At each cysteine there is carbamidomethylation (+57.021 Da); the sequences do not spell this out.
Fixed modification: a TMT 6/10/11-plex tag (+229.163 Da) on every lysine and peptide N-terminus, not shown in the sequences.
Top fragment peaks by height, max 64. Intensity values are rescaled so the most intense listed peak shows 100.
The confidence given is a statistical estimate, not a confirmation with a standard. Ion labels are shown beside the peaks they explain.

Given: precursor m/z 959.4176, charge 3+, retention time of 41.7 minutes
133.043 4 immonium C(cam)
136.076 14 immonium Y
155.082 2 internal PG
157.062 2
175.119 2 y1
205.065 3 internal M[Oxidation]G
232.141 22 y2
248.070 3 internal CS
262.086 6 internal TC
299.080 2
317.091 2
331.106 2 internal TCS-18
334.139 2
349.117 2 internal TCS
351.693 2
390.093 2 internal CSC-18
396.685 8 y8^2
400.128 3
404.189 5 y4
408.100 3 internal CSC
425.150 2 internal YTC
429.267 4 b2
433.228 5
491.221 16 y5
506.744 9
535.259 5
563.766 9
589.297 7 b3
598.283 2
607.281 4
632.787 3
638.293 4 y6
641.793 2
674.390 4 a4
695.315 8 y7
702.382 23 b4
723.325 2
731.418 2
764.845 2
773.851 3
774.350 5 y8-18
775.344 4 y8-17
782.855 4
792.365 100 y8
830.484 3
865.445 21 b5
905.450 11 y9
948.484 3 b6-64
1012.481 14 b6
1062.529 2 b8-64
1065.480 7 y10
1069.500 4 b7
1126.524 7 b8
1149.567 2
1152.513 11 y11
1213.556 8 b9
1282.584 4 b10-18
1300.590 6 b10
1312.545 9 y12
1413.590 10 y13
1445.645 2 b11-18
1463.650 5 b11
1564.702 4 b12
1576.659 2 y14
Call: AQCIYM[Oxidation]GGSSYTCSCLPGFSGDGR
Probability correct: 99%
Modifications: oxidation on M6; Error: +2.5 ppm; Backbone bonds with an ion: 21 of 23; From protein: Nidogen 1 (Nid1, F1LM84); Residues: 774-797; Taxon: Rattus norvegicus; Measured neutral mass: 2875.231 Da

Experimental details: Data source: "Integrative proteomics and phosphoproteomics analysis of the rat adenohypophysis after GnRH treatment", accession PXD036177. Sample from Rattus norvegicus. Recorded for this sample: material: adenohypophysis; multiplexed conditions: negative control and GnRH (gonadorelin) treated. Digested with trypsin. MS2 spectra: HCD, acquired on Q Exactive HF.